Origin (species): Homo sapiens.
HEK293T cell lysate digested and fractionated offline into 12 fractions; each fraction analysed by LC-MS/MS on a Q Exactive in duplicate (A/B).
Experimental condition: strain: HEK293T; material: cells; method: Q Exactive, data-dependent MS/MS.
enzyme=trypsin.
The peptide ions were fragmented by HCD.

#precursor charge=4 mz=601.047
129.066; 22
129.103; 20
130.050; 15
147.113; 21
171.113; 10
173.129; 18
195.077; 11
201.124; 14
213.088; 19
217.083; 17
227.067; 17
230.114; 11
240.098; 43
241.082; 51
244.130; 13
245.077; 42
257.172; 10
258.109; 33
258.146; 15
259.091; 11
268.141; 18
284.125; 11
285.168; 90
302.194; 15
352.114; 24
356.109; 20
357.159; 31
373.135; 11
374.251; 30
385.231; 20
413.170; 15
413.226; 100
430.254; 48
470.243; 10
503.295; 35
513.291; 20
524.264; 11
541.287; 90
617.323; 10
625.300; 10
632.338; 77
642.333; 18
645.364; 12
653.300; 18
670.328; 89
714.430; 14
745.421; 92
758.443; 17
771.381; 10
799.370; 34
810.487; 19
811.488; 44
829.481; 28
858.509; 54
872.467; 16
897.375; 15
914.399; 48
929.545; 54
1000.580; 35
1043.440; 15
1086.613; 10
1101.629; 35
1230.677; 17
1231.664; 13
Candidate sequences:
#1 RQQQEEDEQETAALLEEARK: 99%
Formula: C97H161N31O40
Calculated monoisotopic mass: 2400.1517 Da
Intensity explained: 73%
Protein's organism: Homo sapiens
Assignments: 129.103 y1-H2O; 147.113 y1; 217.083 internal-ED-CO; 227.067 internal-ED-H2O; 230.114 internal-QE-CO; 240.098 internal-QE-H2O; 241.082 internal-EE-H2O; 244.130 internal-TAA; 245.077 internal-ED; 257.172 a2; 258.109 internal-QE; 259.091 internal-EE; 268.141 b2-NH3; 285.168 b2; 373.135 internal-DEQ; 374.251 y3; 385.231 a3; 413.226 b3; 503.295 y4; 513.291 a4; 524.264 b4-NH3; 541.287 b4; 632.338 y5; 642.333 a5; 653.300 b5-NH3; 670.328 b5; 745.421 y6; 771.381 a6; 799.370 b6; 858.509 y7; 897.375 b7-NH3; 914.399 b7; 929.545 y8; 1000.580 y9; 1043.440 b8; 1101.629 y10; 1230.677 y11